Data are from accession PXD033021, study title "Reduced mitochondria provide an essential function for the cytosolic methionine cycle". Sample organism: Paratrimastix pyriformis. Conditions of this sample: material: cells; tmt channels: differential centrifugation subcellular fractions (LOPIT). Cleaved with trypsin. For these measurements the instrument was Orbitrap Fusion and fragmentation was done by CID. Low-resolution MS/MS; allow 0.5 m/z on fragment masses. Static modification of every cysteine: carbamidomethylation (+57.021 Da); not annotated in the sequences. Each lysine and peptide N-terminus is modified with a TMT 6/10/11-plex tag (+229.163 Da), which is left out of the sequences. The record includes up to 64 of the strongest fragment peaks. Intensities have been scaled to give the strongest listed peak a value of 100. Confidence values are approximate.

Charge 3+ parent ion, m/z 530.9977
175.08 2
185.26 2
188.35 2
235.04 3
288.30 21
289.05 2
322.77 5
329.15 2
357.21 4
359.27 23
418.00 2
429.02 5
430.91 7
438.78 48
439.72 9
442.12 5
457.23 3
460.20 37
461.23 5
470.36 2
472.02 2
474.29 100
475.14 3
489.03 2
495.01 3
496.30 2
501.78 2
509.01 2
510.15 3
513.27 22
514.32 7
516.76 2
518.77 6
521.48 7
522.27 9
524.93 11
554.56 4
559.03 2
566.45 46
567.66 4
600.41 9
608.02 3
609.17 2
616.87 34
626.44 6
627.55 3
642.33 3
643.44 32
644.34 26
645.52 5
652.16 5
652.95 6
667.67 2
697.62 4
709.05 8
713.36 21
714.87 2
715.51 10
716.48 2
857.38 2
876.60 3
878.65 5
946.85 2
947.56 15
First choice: TVVALYAIATALR, possible, 50%; or TVVAIYAIATALR, possible, 50%
The sequence fits with Ile and with Leu.
Peak annotations under the best match: y1 (175.08) | y2 (288.30) | y6++ (322.77) | y3 (359.27) | b6++ (438.78) | y4 (460.20) | y4 iso1 (461.23) | b7++ (474.29) | y9++ (496.30) | y5-H2O (513.27) | p-H2O+++ (524.93) | b9++ (566.45) | b4 (600.41) | b10++ (616.87) | b11-H2O++ (643.44) | b5 (713.36) | y7 (715.51) | y7 iso1 (716.48) | b6 (876.60) | y8 (878.65) | b7 (947.56)